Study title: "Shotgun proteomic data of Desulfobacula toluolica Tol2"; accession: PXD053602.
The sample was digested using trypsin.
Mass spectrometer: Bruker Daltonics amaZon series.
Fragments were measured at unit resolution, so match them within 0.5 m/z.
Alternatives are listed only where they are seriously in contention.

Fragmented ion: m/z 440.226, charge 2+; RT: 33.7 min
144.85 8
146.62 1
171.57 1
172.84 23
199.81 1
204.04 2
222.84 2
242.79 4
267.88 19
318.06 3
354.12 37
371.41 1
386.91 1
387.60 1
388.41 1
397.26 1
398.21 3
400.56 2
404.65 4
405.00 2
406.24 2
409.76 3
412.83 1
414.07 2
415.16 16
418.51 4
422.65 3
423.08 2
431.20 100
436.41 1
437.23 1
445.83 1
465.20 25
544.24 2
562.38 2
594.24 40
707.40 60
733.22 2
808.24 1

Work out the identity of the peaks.
318.06 -> y3; 465.20 -> y4; 594.24 -> y5; 707.40 -> y6; 354.12 -> y6²⁺; 404.65 -> y7²⁺; 172.84 -> b2; 415.16 -> b4; 562.38 -> b5; 733.22 -> b7; 267.88 -> b3-H2O; 398.21 -> b4-NH3; 144.85 -> a2; 431.20 -> precursor-H2O²⁺

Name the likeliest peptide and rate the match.
ATIEFNGK - confident